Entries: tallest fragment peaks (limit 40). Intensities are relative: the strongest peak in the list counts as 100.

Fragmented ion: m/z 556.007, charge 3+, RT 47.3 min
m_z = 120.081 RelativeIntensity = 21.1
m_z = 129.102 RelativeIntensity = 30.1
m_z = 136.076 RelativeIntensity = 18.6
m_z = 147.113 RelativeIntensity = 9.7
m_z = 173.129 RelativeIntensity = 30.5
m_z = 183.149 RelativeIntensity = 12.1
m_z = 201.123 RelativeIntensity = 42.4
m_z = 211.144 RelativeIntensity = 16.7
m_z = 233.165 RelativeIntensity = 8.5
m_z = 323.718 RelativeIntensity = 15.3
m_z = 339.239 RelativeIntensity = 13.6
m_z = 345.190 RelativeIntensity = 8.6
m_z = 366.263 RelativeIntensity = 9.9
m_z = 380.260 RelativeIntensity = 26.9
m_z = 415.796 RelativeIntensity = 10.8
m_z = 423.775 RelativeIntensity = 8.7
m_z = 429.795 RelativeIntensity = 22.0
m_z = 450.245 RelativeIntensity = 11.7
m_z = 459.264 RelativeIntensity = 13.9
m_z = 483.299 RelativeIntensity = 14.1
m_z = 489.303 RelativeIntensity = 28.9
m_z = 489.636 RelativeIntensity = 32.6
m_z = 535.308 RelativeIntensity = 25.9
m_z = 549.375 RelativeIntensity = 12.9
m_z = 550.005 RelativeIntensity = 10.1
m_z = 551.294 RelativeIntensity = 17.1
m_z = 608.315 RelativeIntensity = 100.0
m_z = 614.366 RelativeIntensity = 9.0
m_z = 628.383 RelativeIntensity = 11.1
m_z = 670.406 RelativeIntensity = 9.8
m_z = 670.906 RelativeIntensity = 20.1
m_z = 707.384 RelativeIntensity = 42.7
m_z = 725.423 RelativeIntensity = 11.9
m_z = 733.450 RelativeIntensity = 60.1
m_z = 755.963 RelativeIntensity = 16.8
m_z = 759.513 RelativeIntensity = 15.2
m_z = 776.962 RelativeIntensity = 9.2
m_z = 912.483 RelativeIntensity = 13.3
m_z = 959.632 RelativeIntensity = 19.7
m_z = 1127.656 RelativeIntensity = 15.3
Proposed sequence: LSPLKPLPLVGTFQR (prob. 0.99)
Modifications: none
Calculated mass: 1664.9978 Da
Intensity explained: 65%
Backbone bonds with an ion: 10 of 14
Order not shown by the fragments: P3-L4, P6-L7, F13-R15
Fragment annotation: [(120.081, "Imm-F"), (173.129, "a2"), (183.149, "int(PL-CO)"), (201.123, "b2"), (211.144, "int(PL)"), (339.239, "int(PLK)"), (345.190, "y6-H2O(2+)"), (423.775, "b8(2+)"), (450.245, "y3"), (459.264, "y8(2+)"), (489.303, "y13(3+)"), (489.636, "y13(3+) 13C"), (549.375, "int(PLKPL)"), (550.005, "p-H2O(3+)"), (551.294, "y4"), (608.315, "y5"), (628.383, "y11(2+)"), (707.384, "y6"), (733.450, "y13(2+)"), (776.962, "y14(2+)"), (959.632, "b9"), (1127.656, "y10")]

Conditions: Sample conditions: run type: standard. Fragmentation was carried out by HCD. These are synthetic peptides, not a digest.